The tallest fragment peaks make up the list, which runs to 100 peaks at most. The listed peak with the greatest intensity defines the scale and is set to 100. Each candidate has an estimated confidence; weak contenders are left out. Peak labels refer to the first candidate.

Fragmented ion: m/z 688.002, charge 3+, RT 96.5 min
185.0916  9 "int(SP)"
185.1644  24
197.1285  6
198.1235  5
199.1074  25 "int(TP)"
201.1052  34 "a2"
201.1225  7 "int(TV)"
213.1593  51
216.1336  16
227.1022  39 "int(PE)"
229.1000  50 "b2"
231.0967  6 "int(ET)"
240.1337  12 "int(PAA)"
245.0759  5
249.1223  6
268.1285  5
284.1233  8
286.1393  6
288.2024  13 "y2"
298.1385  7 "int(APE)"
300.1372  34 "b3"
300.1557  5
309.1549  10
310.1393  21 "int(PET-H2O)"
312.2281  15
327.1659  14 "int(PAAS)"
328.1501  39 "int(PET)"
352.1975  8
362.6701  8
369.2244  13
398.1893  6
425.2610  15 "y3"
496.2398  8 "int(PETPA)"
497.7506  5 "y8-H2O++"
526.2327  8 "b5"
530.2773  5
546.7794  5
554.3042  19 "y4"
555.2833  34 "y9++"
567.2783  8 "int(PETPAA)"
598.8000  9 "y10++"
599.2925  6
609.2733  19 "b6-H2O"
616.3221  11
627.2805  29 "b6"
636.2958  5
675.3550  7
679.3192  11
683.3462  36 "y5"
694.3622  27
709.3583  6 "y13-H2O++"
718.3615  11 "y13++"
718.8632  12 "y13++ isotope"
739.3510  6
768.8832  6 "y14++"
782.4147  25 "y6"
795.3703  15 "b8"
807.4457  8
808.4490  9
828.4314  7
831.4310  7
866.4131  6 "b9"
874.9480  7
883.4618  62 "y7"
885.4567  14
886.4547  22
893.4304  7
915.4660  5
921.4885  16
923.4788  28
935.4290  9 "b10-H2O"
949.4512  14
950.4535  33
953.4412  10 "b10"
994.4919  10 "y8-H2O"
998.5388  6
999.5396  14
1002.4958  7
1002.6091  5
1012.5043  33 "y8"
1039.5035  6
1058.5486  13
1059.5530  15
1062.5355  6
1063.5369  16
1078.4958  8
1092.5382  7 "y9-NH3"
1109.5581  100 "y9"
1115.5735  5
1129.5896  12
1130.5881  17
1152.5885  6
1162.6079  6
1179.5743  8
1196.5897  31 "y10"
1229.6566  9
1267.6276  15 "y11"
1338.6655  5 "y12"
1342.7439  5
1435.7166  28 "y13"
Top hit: PMAPETPAASPETVEEHIR [confident, 99%]
Molecular formula: C88H140N24O31S; Monoisotopic mass: 2060.9837 Da; Explained intensity: 59%; Backbone bonds with an ion: 15 of 18; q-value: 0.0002; Neutral mass: 2060.984 Da

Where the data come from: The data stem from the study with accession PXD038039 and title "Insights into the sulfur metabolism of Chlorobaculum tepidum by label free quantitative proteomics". This sample is of Chlorobaculum tepidum TLS origin. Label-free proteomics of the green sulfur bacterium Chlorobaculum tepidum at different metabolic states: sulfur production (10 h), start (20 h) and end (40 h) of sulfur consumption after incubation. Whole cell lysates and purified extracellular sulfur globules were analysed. Recorded for this sample: material: whole cell lysate; time: 40 hours post incubation. Protein cleavage by trypsin. Note that fragmentation was by HCD.